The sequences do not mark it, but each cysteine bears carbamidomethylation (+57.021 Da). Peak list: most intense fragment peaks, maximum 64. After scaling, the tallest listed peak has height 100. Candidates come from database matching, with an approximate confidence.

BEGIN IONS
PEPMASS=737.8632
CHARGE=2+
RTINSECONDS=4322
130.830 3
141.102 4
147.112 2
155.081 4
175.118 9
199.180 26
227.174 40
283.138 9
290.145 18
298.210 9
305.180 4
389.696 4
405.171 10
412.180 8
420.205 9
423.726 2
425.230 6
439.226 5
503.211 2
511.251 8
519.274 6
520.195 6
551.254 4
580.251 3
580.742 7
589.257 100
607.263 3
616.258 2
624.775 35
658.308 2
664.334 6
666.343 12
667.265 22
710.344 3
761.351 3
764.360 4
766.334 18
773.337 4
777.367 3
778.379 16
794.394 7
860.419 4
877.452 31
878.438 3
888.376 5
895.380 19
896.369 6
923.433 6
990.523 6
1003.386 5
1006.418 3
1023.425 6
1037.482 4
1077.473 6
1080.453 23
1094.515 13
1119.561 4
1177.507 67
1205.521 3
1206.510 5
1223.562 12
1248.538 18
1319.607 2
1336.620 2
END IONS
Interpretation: LLAPGQEVFDDDR
Assignment confidence: very high
Theoretical neutral mass: 1473.7100 Da; Intensity explained: 67%; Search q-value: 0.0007; From protein: Mucin-2 (Fcgbp, E9Q9C6); Position in protein: 391-403; Residues the ladder does not order: none
Annotated peaks: 155.081 internal PG | 175.118 y1 | 199.180 a2 | 227.174 b2 | 283.138 internal PGQ | 290.145 y2 | 298.210 b3 | 405.171 y3 | 412.180 internal PGQE | 503.211 y8-H2O^2 | 511.251 internal PGQEV | 520.195 y4 | 580.251 y10-H2O^2 | 580.742 y10-NH3^2 | 589.257 y10^2 | 616.258 y11-NH3^2 | 624.775 y11^2 | 667.265 y5 | 766.334 y6 | 895.380 y7 | 1023.425 y8 | 1080.453 y9 | 1177.507 y10 | 1248.538 y11
Probably co-isolated: LGEHNINVLEGNEQFVDSAK (3+), giving 147.112 y1 | 305.180 y3 | 420.205 y4 | 519.274 y5 | 551.254 b5 | 664.334 b6 | 666.343 y6 | 778.379 b7 | 877.452 b8 | 1037.482 y9

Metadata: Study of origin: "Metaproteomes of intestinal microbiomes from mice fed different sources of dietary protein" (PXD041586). Recorded for this sample: strain: C57BL/6J; material: feces; treatment: 20% casein protein diet. Digested with trypsin. Spectra from Q Exactive HF, fragmentation method HCD.